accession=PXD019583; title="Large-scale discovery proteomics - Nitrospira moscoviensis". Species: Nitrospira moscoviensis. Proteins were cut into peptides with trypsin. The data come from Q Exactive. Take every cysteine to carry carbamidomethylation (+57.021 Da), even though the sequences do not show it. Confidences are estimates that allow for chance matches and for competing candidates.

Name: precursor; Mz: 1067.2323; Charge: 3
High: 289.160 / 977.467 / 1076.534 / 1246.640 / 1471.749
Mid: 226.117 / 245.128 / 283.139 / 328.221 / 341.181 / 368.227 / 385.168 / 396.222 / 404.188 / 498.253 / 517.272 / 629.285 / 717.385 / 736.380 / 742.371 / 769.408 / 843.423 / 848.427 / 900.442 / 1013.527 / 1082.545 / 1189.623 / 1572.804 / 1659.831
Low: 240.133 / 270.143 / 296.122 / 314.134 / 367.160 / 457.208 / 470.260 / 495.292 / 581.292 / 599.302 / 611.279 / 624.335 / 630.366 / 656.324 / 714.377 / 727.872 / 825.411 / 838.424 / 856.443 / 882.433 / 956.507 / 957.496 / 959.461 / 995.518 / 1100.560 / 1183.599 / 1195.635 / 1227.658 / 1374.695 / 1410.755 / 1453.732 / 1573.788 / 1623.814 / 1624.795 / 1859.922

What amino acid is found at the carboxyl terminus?
R = arginine.

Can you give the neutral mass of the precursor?
From (m/z − 1.00728) × 3 we get 3198.675 Da.

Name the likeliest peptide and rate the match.
1. TLLPFPDTAITGLSISTPQGIVEMSLLDGGR (prob. 0.99)

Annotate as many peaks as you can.
226.117	internal PQ
245.128	internal PF
283.139	internal PQG
289.160	y3
296.122	internal PDT-H2O
314.134	internal PDT
328.221	b3
385.168	internal PDTA
396.222	internal PQGI
404.188	y4
457.208	internal PFPD
495.292	internal PQGIV
498.253	internal PDTAI
517.272	y5
599.302	internal PDTAIT
624.335	internal PQGIVE
717.385	y7
727.872	y14-NH3 2+
736.380	y14 2+
848.427	y8
956.507	b9
959.461	y9-H2O
977.467	y9
1076.534	y10
1189.623	y11
1227.658	b12
1246.640	y12
1374.695	y13
1453.732	y14-H2O
1471.749	y14
1572.804	y15
1659.831	y16

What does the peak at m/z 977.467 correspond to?
The ion y9 gives the peak at m/z 977.467; it corresponds to the last 9 residues (EMSLLDGGR), charge 1+.

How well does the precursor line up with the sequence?
Compared with the calculated m/z (1067.2355), the error amounts to -3.0 ppm.

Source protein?
DUF4340 domain-containing protein (NITMOv2_1172, A0A0K2G9H5), residues 40 to 70.

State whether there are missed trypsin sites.
There are none.